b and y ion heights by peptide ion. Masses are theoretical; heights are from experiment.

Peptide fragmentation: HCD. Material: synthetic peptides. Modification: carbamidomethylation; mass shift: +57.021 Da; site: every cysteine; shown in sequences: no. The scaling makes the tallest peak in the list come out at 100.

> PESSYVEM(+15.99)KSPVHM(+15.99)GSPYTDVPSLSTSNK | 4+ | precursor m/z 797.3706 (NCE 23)
227.103 4 b2
261.156 1 y2
314.135 1 b3
348.188 1 y3
417.222 82 y8^2
449.235 2 y4
466.756 4 y9^2
536.267 7 y5
577.755 1 b10^2
593.596 3 b16^3
649.352 5 y6
663.298 2 b6
680.301 3 b18^3
704.851 3 y13^2
713.984 5 b19^3
736.384 10 y7
744.345 1 b13^2
752.326 70 b20^3
785.349 20 b21^3
833.436 100 y8
889.890 6 b16^2
932.505 3 y9
987.460 2 y27^3
1019.948 4 b18^2
1047.532 4 y10
1060.502 1 y20^2
1070.472 3 b19^2
1127.985 36 b20^2
1148.579 2 y11
1177.519 26 b21^2
1408.695 1 y13

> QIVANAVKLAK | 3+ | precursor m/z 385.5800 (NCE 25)
147.113 19 y1
218.150 9 y2
230.168 3 y4^2
242.150 4 b2
279.702 4 y5^2
315.221 9 y6^2
331.234 15 y3
341.218 3 b3
372.242 35 y7^2
407.761 100 y8^2
412.753 1 b8^2
457.295 65 y9^2
459.329 20 y4
504.814 4 b10^2
513.837 3 y10^2
558.397 11 y5
629.434 11 y6
743.477 12 y7
814.515 7 y8
824.499 1 b8
913.583 1 y9

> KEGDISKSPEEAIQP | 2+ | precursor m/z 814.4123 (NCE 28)
116.071 14 y1
244.129 14 y2
258.145 3 b2
357.213 3 y3
430.193 7 b4
543.277 13 b5
600.791 6 b11^2
630.309 8 b6
636.309 37 b12^2
692.851 55 b13^2
750.365 4 y14^2
756.881 100 b14^2
758.404 14 b7
845.436 11 b8
1071.532 7 b10
1271.611 8 b12
1384.695 24 b13

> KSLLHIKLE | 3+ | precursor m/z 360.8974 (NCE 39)
148.060 100 y1
216.134 4 b2
261.145 28 y2
290.184 2 b5^2
320.195 64 y5^2
329.218 5 b3
346.726 1 b6^2
376.737 11 y6^2
389.239 68 y3
442.302 5 b4
476.795 2 y8^2
502.324 18 y4
579.361 5 b5
639.382 14 y5
692.445 4 b6
752.466 3 y6

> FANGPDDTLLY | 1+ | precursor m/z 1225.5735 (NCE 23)
333.156 1 b3
390.177 1 b4
487.230 1 b5
602.257 10 b6
717.284 17 b7
818.332 21 b8
836.404 16 y7
893.425 25 y8
931.416 57 b9
1007.468 26 y9
1044.500 100 b10
1078.505 2 y10

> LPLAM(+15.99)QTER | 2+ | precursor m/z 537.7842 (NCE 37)
175.119 30 y1
211.144 90 b2
304.162 6 y2
324.228 6 b3
340.655 3 y5^2
376.174 4 y6^2
395.265 5 b4
405.209 14 y3
432.716 5 y7^2
481.242 91 y8^2
533.268 26 y4
542.301 1 b5
680.303 30 y5
751.340 100 y6
864.424 56 y7
961.477 14 y8

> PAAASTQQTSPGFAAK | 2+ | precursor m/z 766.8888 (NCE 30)
147.113 18 y1
169.097 59 b2
218.150 25 y2
240.134 100 b3
289.187 27 y3
311.171 60 b4
398.203 26 b5
436.255 8 y4
493.277 6 y5
499.251 8 b6
568.291 2 y11^2
590.330 98 y6
611.807 2 y12^2
627.310 14 b7
647.325 7 y13^2
677.362 42 y7
682.844 15 y14^2
718.362 5 y15^2
755.368 13 b8
778.409 45 y8
856.416 12 b9
906.468 36 y9
943.448 19 b10
1034.526 34 y10
1097.522 5 b12
1135.574 44 y11
1222.606 59 y12
1244.591 6 b13
1293.643 34 y13
1315.628 4 b14
1364.680 22 y14
1386.665 6 b15
1435.718 8 y15